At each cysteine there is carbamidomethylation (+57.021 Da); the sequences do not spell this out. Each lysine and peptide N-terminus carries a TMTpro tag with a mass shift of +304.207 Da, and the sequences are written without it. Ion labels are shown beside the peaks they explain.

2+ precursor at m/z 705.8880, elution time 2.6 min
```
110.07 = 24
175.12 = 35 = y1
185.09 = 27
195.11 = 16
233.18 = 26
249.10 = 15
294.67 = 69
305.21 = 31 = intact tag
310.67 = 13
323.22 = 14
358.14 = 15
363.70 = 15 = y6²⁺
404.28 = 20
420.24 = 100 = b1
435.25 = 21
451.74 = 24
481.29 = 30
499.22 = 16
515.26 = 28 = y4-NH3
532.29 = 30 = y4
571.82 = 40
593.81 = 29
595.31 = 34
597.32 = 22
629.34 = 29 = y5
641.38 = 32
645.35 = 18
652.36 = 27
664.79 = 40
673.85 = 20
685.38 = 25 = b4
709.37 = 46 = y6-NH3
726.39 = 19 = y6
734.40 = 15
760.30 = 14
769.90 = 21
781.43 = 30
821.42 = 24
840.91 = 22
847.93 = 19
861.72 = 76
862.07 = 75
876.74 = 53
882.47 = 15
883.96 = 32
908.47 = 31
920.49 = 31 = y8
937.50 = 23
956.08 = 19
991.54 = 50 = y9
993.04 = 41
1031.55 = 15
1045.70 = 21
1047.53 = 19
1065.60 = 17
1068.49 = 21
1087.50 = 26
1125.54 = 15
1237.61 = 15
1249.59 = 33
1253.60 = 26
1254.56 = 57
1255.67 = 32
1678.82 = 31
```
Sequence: DAPPPPPPYR (confidence 0.99)
PTMs: only the fixed ones; Calculated monoisotopic mass: 1409.7628 Da; Mass error: -1.0 ppm; Backbone bonds with an ion: 6 of 9; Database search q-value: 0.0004

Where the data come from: Species: Homo sapiens. Conditions of this sample: run type: fraction series; material: spinal cord tissue; extract: high-pH reversed-phase peptide fraction; fraction: 55. Enzyme used for proteolysis: trypsin. Recorded with HCD fragmentation (instrument: Orbitrap Astral).